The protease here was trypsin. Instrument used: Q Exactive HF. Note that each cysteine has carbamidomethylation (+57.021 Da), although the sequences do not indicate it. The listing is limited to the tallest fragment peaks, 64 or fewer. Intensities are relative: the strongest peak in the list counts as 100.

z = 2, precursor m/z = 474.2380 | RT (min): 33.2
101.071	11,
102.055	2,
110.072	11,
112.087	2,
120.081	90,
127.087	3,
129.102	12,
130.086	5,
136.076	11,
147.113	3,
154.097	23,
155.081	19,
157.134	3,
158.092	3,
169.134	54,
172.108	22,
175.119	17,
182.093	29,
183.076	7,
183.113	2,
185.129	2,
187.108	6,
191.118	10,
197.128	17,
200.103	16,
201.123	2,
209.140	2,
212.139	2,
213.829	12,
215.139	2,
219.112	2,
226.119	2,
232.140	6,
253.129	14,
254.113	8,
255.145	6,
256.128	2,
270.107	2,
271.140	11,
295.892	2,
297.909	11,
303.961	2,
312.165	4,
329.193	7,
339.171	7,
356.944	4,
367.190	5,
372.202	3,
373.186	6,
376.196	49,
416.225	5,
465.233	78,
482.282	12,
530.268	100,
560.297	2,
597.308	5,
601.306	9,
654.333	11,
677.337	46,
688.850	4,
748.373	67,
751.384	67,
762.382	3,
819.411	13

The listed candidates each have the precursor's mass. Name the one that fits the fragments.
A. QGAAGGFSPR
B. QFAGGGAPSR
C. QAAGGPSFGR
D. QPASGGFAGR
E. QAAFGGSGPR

Best fit: E

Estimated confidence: high, 99%
Marked peaks:
m/z 175.119: y1
m/z 329.193: y3
m/z 416.225: y4
m/z 530.268: y6
m/z 677.337: y7
m/z 339.171: y7^2+
m/z 748.373: y8
m/z 819.411: y9
m/z 200.103: b2
m/z 271.140: b3
m/z 158.092: y1-NH3
m/z 255.145: y2-NH3
m/z 312.165: y3-NH3
m/z 182.093: b2-H2O
m/z 183.076: b2-NH3
m/z 253.129: b3-H2O
m/z 254.113: b3-NH3
m/z 101.071: a1
m/z 172.108: a2
m/z 465.233: precursor-H2O^2+
m/z 127.087: int. GP-CO
m/z 155.081: int. GP
m/z 191.118: int. AF-CO
m/z 219.112: int. AF
m/z 112.087: imm. R-NH3
m/z 120.081: imm. F